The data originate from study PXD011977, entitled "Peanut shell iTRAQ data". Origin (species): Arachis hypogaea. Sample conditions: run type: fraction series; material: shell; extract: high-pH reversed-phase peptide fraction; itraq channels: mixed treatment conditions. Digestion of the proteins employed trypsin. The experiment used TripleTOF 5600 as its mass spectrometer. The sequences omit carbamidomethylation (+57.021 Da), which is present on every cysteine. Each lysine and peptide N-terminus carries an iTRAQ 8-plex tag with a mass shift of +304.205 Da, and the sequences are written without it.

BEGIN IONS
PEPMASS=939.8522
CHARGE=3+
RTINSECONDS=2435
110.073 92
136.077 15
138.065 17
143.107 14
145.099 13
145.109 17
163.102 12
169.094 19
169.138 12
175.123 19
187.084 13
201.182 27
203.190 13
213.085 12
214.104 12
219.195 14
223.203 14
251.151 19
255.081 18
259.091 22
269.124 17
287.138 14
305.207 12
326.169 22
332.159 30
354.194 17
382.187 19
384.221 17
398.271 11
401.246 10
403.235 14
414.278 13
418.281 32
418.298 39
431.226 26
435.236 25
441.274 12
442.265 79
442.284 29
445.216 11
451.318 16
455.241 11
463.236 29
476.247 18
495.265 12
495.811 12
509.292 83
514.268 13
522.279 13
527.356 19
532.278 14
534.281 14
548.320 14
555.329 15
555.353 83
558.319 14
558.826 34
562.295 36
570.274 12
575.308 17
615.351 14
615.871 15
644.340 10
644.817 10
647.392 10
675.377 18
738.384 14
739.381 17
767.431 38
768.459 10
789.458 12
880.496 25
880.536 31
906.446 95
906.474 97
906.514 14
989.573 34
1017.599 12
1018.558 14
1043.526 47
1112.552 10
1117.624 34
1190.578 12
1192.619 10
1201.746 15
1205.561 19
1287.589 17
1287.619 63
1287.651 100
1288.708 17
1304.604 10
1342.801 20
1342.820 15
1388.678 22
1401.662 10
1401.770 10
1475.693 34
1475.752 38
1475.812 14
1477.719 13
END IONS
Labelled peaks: y4 = 476.247, y5 = 575.308, y6 = 738.384, y8 = 906.474, y9 = 1043.526, y10 = 1190.578, y11 = 1287.651, y11++ = 644.340, y12 = 1388.678, y13 = 1475.752, b1 = 442.265, b2 = 555.353, b4 = 767.431, b4++ = 384.221, b5 = 880.536, b6++ = 509.292, b7++ = 558.826, b9 = 1342.820, y2-NH3 = 287.138, y8-NH3++ = 445.216, a1 = 414.278, a2 = 527.356, int. IPD = 326.169, int. PAY = 332.159, int. PFH = 382.187, int. PAYV = 431.226, int. PAYVT = 532.278, int. PDLHV = 562.295, H immonium = 110.073, Y immonium = 136.077
Candidates, best first:
* HIPDLHVLISTPFHPAYVTAER 0.99
Modified residues: only the fixed ones
Calculated monoisotopic mass: 2816.5280 Da
Mass error: +2.4 ppm
Cleavages seen: 15 of 21
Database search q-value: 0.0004
Order taken from the database: P3-D4, P15-A16, T19-R22